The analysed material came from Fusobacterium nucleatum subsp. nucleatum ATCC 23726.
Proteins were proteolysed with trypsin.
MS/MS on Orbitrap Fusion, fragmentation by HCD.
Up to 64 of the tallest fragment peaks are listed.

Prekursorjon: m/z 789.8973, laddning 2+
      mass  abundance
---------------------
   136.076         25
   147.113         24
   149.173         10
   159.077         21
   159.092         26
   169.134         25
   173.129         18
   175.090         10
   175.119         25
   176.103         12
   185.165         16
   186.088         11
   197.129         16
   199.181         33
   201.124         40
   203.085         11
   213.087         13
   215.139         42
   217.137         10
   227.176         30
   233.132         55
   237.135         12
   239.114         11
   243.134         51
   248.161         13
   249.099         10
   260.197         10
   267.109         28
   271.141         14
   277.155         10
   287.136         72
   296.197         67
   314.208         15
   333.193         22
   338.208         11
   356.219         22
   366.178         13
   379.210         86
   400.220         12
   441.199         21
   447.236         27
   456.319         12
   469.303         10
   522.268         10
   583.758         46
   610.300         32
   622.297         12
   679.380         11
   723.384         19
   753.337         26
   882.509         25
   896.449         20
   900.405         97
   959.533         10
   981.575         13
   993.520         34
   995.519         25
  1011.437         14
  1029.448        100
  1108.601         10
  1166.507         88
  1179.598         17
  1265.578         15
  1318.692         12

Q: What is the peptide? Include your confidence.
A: LSLVHEFMQDFGR [probable, 90%]

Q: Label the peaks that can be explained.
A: a2 at 173.129, y1 at 175.119, b2 at 201.124, b3-H2O at 296.197, b3 at 314.208, int(VHE) at 366.178, y3 at 379.210, y9^2 at 583.758, y5 at 622.297, b6 at 679.380, y6 at 753.337, y7 at 900.405, y8-H2O at 1011.437, y8 at 1029.448, y9 at 1166.507, y10 at 1265.578

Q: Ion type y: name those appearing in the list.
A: y1, y3, y5, y6, y7, y8, y9 and y10.

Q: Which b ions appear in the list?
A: b2, b3 and b6.